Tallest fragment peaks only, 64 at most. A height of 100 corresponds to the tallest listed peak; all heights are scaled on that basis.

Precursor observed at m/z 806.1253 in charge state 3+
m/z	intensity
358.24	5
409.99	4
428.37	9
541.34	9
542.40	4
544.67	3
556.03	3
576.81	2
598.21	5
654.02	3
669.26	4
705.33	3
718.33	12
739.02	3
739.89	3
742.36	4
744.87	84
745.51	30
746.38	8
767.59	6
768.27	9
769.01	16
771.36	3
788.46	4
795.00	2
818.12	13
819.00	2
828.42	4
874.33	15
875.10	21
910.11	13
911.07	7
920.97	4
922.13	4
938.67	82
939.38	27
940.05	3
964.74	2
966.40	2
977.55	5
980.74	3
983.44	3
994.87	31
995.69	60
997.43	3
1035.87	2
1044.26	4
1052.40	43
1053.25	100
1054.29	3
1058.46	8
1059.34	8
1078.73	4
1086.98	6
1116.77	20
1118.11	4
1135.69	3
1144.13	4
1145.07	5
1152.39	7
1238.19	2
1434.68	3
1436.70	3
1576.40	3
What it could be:
  IAKDLGALTVGVVTRPFTFEGPK | secure, 99%
Modified residues: none
Chemical formula: C112H182N28O31
Explained intensity: 48%
Protein match: Cell division protein FtsZ (ftsZ, A0A2T5IR51)
Protein positions: 121-143
Organism: Trichococcus patagoniensis
Precursor neutral mass: 2415.354 Da
Interpreted peaks: 428.37 [b4], 541.34 [b5], 542.40 [b5 iso1], 598.21 [b6], 669.26 [b7], 718.33 [y13^2], 744.87 [y21^3], 767.59 [y14^2], 818.12 [y15^2], 874.33 [y16^2], 910.11 [y17^2], 938.67 [y18^2], 994.87 [y19^2], 1052.40 [y20^2], 1058.46 [b20^2], 1116.77 [y21^2], 1135.69 [b22^2], 1152.39 [y22^2], 1434.68 [y13]

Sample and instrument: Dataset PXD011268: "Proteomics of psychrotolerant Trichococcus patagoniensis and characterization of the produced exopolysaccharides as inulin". The sample was obtained from Trichococcus patagoniensis. Experimental condition: strain: DSM 18806T; material: cells; treatment: growth at 30 °C; extract: French press lysate, in-gel tryptic digest; fraction: gel slice b. Enzyme used for proteolysis: trypsin. Tandem mass spectra were obtained on LTQ Orbitrap by means of CID fragmentation. The fragment scans are low resolution (about ±0.5 m/z).